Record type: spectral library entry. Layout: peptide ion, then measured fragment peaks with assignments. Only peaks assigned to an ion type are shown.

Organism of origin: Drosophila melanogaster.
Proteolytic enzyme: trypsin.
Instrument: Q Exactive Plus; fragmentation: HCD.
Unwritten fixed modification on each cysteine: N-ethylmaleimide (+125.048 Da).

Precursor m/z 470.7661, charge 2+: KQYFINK
x=84.045; height=4; annotation=immonium Q-NH3
x=84.081; height=66; annotation=immonium K-NH3
x=86.097; height=46; annotation=immonium L/I
x=87.056; height=4; annotation=immonium N
x=101.071; height=7; annotation=immonium Q
x=101.108; height=6; annotation=a1
x=120.081; height=6; annotation=immonium F
x=129.103; height=100; annotation=y1-H2O
x=130.087; height=9; annotation=y1-NH3
x=136.076; height=4; annotation=immonium Y
x=147.113; height=19; annotation=y1
x=239.150; height=3; annotation=b2-H2O
x=240.134; height=8; annotation=b2-NH3
x=244.129; height=4; annotation=y2-NH3
x=261.156; height=11; annotation=y2
x=374.239; height=5; annotation=y3
x=462.253; height=11; annotation=prec-NH3 2+
x=521.309; height=4; annotation=y4
x=680.375; height=3; annotation=b5
x=684.373; height=11; annotation=y5
x=795.402; height=6; annotation=y6-NH3
x=812.429; height=9; annotation=y6
Match confidence: 99%

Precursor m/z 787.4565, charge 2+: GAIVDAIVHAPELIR
x=110.072; height=11; annotation=immonium H
x=175.119; height=35; annotation=y1
x=242.150; height=51; annotation=b3
x=341.219; height=12; annotation=b4
x=456.246; height=9; annotation=b5
x=527.283; height=34; annotation=b6
x=559.838; height=23; annotation=y10 2+
x=617.353; height=10; annotation=y11 2+
x=627.383; height=38; annotation=y5
x=640.366; height=22; annotation=b7
x=666.885; height=36; annotation=y12 2+
x=698.419; height=55; annotation=y6
x=723.431; height=10; annotation=y13 2+
x=739.438; height=9; annotation=b8
x=835.479; height=100; annotation=y7
x=876.497; height=16; annotation=b9
x=934.547; height=76; annotation=y8
x=947.531; height=19; annotation=b10
x=1047.632; height=28; annotation=y9
x=1118.675; height=12; annotation=y10
x=1233.696; height=42; annotation=y11
x=1332.758; height=13; annotation=y12
Match confidence: 99%

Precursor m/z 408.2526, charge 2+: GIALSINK
x=84.081; height=7; annotation=immonium K-NH3
x=86.097; height=48; annotation=immonium L/I
x=129.103; height=11; annotation=y1-H2O
x=130.086; height=4; annotation=y1-NH3
x=143.118; height=100; annotation=a2
x=147.113; height=10; annotation=y1
x=157.134; height=7; annotation=internal IA-CO
x=171.113; height=39; annotation=b2
x=185.129; height=5; annotation=internal IA
x=201.123; height=2; annotation=internal LS
x=242.150; height=13; annotation=b3
x=244.129; height=3; annotation=y2-NH3
x=254.150; height=4; annotation=internal ALS-H2O
x=261.156; height=13; annotation=y2
x=272.160; height=3; annotation=internal ALS
x=315.167; height=2; annotation=internal SIN
x=374.240; height=3; annotation=y3
x=461.273; height=17; annotation=y4
x=574.357; height=11; annotation=y5
x=645.393; height=39; annotation=y6
Match confidence: 99%

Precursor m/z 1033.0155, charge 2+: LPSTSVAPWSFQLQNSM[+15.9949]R
x=175.119; height=18; annotation=y1
x=183.149; height=9; annotation=a2
x=185.092; height=7; annotation=internal PS
x=211.144; height=13; annotation=b2
x=268.129; height=12; annotation=internal PST-H2O
x=286.140; height=7; annotation=internal PST
x=472.240; height=9; annotation=internal PSTSV
x=486.256; height=9; annotation=b5
x=543.278; height=22; annotation=internal PSTSVA
x=557.330; height=13; annotation=a6
x=567.314; height=20; annotation=b6-H2O
x=585.324; height=16; annotation=b6
x=628.367; height=10; annotation=a7
x=638.353; height=15; annotation=b7-H2O
x=651.286; height=8; annotation=y5
x=656.363; height=29; annotation=b7
x=705.334; height=7; annotation=y11 2+
x=740.850; height=6; annotation=y12 2+
x=764.372; height=10; annotation=y6
x=892.432; height=9; annotation=y7
x=976.468; height=12; annotation=y17 2+
x=1001.015; height=20; annotation=prec-CH4SO 2+
x=1024.500; height=7; annotation=prec-NH3 2+
x=1126.531; height=10; annotation=y9
x=1345.666; height=61; annotation=y11-CH4SO
x=1409.663; height=100; annotation=y11
x=1416.702; height=25; annotation=y12-CH4SO
x=1480.700; height=40; annotation=y12
x=1579.771; height=8; annotation=y13
x=1666.806; height=7; annotation=y14
Match confidence: 99%

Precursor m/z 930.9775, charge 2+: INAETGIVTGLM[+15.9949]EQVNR
x=175.119; height=29; annotation=y1
x=201.123; height=12; annotation=internal VT
x=228.134; height=46; annotation=b2
x=289.162; height=18; annotation=y2
x=299.172; height=33; annotation=b3
x=315.130; height=15; annotation=internal NAE
x=388.231; height=12; annotation=y3
x=400.220; height=14; annotation=a4
x=428.215; height=15; annotation=b4
x=516.289; height=12; annotation=y4
x=569.256; height=16; annotation=b6-NH3
x=586.283; height=27; annotation=b6
x=645.333; height=12; annotation=y5
x=671.373; height=13; annotation=a7
x=682.338; height=12; annotation=b7-NH3
x=699.369; height=19; annotation=b7
x=792.369; height=14; annotation=y6
x=898.474; height=20; annotation=y8-CH4SO
x=905.454; height=13; annotation=y7
x=962.473; height=49; annotation=y8
x=999.521; height=29; annotation=y9-CH4SO
x=1063.520; height=100; annotation=y9
x=1098.596; height=27; annotation=y10-CH4SO
x=1162.589; height=95; annotation=y10
x=1268.696; height=19; annotation=y12-CH4SO
x=1275.683; height=15; annotation=y11
x=1332.698; height=44; annotation=y12
x=1369.737; height=16; annotation=y13-CH4SO
x=1433.741; height=32; annotation=y13
Match confidence: 99%